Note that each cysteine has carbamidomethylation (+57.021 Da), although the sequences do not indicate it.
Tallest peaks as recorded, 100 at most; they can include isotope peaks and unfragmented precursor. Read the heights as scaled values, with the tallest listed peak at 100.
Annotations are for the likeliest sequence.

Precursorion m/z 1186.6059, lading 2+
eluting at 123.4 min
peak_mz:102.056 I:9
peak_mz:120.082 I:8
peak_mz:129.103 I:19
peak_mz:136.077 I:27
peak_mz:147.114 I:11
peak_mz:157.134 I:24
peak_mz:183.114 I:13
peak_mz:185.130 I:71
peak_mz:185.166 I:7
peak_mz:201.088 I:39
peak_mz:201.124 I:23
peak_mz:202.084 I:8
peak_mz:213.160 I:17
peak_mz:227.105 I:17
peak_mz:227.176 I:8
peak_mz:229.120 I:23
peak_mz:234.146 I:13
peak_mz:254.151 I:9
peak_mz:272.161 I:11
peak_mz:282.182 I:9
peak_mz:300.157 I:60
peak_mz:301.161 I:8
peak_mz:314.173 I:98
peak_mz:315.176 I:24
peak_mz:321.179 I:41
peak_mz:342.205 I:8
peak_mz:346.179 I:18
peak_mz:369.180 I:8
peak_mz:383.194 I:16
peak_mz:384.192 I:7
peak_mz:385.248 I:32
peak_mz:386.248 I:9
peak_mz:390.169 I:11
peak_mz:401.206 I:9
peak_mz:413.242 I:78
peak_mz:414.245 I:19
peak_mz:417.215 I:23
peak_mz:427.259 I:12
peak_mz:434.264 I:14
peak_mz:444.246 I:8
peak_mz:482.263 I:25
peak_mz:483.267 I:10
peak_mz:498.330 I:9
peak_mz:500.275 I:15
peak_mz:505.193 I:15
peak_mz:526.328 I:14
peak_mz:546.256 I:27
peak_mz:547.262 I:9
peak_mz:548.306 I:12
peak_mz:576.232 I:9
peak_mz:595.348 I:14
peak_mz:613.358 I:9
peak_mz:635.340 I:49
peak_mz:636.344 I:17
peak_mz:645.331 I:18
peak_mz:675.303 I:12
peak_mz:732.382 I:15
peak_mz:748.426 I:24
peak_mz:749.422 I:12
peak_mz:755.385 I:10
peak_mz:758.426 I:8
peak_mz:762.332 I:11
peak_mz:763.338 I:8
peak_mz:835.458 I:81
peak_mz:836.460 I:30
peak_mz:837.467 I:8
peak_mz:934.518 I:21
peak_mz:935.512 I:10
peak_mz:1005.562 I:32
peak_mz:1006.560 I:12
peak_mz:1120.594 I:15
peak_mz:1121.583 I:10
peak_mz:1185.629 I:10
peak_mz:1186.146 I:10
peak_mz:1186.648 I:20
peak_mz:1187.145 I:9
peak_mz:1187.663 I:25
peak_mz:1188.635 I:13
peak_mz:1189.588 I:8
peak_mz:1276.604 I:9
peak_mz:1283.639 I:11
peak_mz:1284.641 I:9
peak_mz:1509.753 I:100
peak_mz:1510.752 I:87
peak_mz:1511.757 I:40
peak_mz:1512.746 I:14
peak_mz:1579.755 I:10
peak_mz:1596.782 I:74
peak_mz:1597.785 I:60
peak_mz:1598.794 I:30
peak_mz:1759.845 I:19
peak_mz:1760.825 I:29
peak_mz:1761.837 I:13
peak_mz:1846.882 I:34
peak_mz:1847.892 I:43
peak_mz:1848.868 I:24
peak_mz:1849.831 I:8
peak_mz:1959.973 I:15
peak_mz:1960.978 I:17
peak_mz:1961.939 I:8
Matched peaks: 147.11: y1 +K | 234.15: y2 +S | 321.18: y3 +S | 434.26: y4 +I | 548.31: y5 +N | 635.34: y6 +S | 748.43: y7 +L | 835.46: y8 +S | 934.52: y9 +V | 1005.56: y10 +A | 1120.59: y11 +D | 1509.75: y14 +PEY | 755.39: y14^2+ | 1596.78: y15 +S | 1759.85: y16 +Y | 1846.88: y17 +S | 1959.97: y18 +L | 185.13: b2 +IA | 314.17: b3 +E | 413.24: b4 +V | 526.33: b5 +L | 613.36: b6 +S | 129.10: y1-H2O | 1579.76: y15-NH3 | 595.35: b6-H2O | 157.13: a2 | 385.25: a4 | 498.33: a5 | 183.11: int LS-H2O | 185.17: int VL-CO | 201.09: int AE | 201.12: int LS | 202.08: int SN | 213.16: int VL | 227.11: int PE | 229.12: int EV | 300.16: int AEV | 342.21: int EVL | 390.17: int PEY | 505.19: int PEYD | 576.23: int PEYDA | 675.30: int PEYDAV | 102.06: imm E | 136.08: imm Y | 301.16: int AEV iso1 | 315.18: b3 iso1 | 386.25: a4 iso1 | 414.25: b4 iso1 | 636.34: y6 iso1 | 749.42: y7 iso1 | 836.46: y8 iso1 | 837.47: y8 iso2 | 1006.56: y10 iso1 | 1510.75: y14 iso1 | 1511.76: y14 iso2 | 1597.79: y15 iso1 | 1598.79: y15 iso2 | 1847.89: y17 iso1 | 1960.98: y18 iso1
Possible sequences:
1. IAEVLSYSPEYDAVSLSNISSK - 0.99
Mods: none; Monoisotopic mass: 2371.1795 Da; Intensity explained: 76%; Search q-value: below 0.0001; Protein: Mitochondrial 54S ribosomal protein YmL40 (MRPL40, Q5A6S0); Taxon: Candida albicans; Precursor neutral mass: 2371.197 Da; Residues whose order the peaks leave open: I1-A2, P9-Y11

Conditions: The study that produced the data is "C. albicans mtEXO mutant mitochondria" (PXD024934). The sample analysed here came from Candida albicans. Conditions of this sample: material: isolated mitochondria; extract: FASP trypsin digest. Protease for the digest: trypsin. The instrument in this experiment was LTQ Orbitrap Elite; ions were fragmented by HCD.